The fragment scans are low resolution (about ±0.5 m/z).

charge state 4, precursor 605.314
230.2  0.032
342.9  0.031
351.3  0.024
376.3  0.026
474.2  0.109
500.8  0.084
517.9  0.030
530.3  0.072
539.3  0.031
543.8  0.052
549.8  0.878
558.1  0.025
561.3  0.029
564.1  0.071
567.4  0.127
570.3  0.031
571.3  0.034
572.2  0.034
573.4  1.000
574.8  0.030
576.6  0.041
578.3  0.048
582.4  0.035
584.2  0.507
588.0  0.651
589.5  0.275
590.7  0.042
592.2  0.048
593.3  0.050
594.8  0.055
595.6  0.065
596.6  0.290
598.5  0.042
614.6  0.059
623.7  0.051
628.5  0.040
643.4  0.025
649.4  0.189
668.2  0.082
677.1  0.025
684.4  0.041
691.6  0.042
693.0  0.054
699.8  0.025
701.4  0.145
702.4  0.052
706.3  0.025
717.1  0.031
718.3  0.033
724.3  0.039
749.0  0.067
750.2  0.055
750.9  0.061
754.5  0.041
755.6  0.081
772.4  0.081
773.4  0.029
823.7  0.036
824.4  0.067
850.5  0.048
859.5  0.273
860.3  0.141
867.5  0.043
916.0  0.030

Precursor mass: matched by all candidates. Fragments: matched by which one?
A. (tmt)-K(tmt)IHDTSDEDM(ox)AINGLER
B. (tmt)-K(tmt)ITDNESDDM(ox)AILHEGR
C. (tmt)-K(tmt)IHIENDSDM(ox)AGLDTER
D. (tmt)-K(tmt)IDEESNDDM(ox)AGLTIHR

The answer is A.

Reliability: 0.99
Ion assignments: 474.2: y4; 500.8: b9+++; 517.9: y9++; 549.8: b10+++; 573.4: b11+++ or y10-H2O++; 588.0: y5; 649.4: b13+++; 668.2: b14+++; 701.4: y6; 702.4: y6 iso1; 772.4: y7; 773.4: y7 iso1; 859.5: b11++